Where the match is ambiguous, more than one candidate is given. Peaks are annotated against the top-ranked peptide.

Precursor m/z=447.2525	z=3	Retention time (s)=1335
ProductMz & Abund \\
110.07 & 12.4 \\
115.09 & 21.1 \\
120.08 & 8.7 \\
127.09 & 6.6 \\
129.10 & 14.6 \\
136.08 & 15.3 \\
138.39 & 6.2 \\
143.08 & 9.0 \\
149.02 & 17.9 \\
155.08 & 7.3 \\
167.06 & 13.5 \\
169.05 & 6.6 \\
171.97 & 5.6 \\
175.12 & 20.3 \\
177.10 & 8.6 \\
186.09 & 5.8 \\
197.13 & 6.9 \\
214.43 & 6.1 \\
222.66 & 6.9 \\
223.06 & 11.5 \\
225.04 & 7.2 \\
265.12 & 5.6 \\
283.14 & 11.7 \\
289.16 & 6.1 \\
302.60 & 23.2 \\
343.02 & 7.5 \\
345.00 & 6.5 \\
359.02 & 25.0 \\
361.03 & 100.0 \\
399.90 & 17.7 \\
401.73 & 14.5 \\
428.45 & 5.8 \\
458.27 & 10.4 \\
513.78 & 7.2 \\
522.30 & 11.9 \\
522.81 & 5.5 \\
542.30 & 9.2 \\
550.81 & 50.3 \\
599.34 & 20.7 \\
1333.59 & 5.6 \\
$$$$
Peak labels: y1 +R (175.12), y3++ +IR (222.66), y7++ (401.73), y8++ +L (458.27), y9++ +Q (522.30), y10++ +G (550.81), y11++ +P (599.34), y11+++ (399.90), b2 +AA (143.08), y9-NH3++ (513.78), y10-NH3++ (542.30), a2 (115.09), internal PGQ (283.14)
Peptide candidates: {"AAPGQLSAAEIRR": "99%"}
Molecular formula: C56H98N20O18; Theoretical neutral mass: 1338.7368 Da; Intensity explained: 37%; Bonds covered: 7 of 12; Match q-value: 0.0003; Source protein: Pentafunctional AROM polypeptide (ASPBRDRAFT_506980, A0A1L9UP61); Taxon: Aspergillus brasiliensis; Order not fixed by the main ion series: S7-E10, I11-R12

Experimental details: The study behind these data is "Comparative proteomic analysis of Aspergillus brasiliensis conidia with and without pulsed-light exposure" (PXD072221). organism=Aspergillus brasiliensis CBS 101740. Experimental condition: strain: CBS 101740; material: conidia; treatment: untreated control; dose: 0 J/cm2. For digestion, trypsin was used. Instrument | Q Exactive HF.